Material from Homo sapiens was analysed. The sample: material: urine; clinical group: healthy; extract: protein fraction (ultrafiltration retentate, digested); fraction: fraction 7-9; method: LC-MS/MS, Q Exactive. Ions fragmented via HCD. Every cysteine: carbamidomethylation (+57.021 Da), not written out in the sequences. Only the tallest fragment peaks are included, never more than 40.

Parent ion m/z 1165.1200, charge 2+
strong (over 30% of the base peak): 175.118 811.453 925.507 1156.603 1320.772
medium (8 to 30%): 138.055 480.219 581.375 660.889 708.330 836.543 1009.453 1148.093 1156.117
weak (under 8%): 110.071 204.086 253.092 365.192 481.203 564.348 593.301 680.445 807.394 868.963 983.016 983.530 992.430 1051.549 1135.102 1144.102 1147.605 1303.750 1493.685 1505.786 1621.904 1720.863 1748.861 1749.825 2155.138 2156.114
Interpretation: NLHDLDVSDNQLERVPPVIR
Reliability: confident
Chemical formula: C100H165N31O33
Explained intensity: 89%
Bond coverage: 11 of 19
From protein: Vasorin (VASN, Q6EMK4)
Position in protein: 217-236
Taxon: Homo sapiens
Neutral mass: 2328.225 Da
Fragment matches: 110.071 is imm. H, 175.118 is y1, 253.092 is internal HD, 365.192 is b3, 480.219 is b4, 481.203 is internal HDLD, 564.348 is y5-NH3, 581.375 is y5, 593.301 is b5, 660.889 is y11(2+), 680.445 is y6, 708.330 is b6, 807.394 is b7, 811.453 is y14(2+), 836.543 is y7, 868.963 is y15(2+), 925.507 is y16(2+), 983.016 is y17(2+), 992.430 is b9-NH3, 1009.453 is b9, 1051.549 is y18(2+), 1156.117 is precursor-H2O(2+), 1156.603 is precursor-NH3(2+), 1303.750 is y11-NH3, 1320.772 is y11, 1493.685 is b13, 1621.904 is y14, 1720.863 is a15, 1748.861 is b15